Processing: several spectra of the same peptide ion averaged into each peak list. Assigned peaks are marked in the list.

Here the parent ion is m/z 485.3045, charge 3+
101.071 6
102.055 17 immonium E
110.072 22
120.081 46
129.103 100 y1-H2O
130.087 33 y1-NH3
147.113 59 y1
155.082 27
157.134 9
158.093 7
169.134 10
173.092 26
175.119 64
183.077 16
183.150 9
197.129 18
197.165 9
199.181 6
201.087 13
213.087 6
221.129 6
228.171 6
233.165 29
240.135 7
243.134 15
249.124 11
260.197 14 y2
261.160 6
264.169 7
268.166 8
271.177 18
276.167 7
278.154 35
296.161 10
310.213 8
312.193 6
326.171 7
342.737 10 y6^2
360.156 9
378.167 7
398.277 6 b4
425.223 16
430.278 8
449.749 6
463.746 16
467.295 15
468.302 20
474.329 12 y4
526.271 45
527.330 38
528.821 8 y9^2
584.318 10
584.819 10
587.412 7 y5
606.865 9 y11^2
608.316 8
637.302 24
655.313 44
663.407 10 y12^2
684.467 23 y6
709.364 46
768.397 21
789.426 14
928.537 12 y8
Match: KLGVKDEPLTLLK
Confidence: near certain, 99%
Modifications: none
Elemental formula: C67H120N16O19
Calculated monoisotopic mass: 1452.8916 Da
Matched intensity: 28%
Bonds covered: 9 of 12
From protein: Uncharacterized protein YkgE (ykgE, P77252)
Residues: 143-155

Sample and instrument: Sample organism: Escherichia coli. The spectra were recorded with HCD fragmentation.